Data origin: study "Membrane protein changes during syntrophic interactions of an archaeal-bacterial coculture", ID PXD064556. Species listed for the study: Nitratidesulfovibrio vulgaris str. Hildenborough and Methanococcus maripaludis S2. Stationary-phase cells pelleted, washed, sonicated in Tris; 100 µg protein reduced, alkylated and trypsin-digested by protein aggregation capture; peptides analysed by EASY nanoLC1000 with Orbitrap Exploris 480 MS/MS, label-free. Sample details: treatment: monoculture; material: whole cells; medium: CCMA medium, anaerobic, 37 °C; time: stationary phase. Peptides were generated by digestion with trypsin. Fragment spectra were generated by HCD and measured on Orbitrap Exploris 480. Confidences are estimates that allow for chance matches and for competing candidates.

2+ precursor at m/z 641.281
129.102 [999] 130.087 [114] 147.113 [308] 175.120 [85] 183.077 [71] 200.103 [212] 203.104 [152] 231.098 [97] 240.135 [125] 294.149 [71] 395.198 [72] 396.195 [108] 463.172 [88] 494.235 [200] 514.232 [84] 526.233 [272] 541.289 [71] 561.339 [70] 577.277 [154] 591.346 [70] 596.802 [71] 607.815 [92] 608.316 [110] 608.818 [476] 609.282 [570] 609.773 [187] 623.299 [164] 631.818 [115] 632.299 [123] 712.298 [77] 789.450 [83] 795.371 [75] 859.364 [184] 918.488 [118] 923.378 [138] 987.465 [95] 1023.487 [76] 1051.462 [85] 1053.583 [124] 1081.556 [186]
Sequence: TEKFM(ox)DGYM(ox)K
Certainty: 99%
Other candidates: -
Molecular formula: C55H84N12O19S2 | Calculated mass: 1280.5417 Da | Share of listed intensity explained: 50% | From protein: Small ribosomal subunit protein uS3 (rps3, Q6LXE7) | Neutral mass: 1280.547 Da | Residues whose order the peaks leave open: T1-E2, K3-D6, G7-Y8
Ions assigned: 147.113 y1 | 294.149 y2 | 514.232 y4 | 1051.462 y8 | 526.233 y8++ | 231.098 b2 | 129.102 y1-H2O | 130.087 y1-NH3 | 712.298 y6-CH4SO | 859.364 y7-CH4SO | 987.465 y8-CH4SO | 494.235 y8-CH4SO++ | 203.104 a2 | 609.282 parent-CH4SO++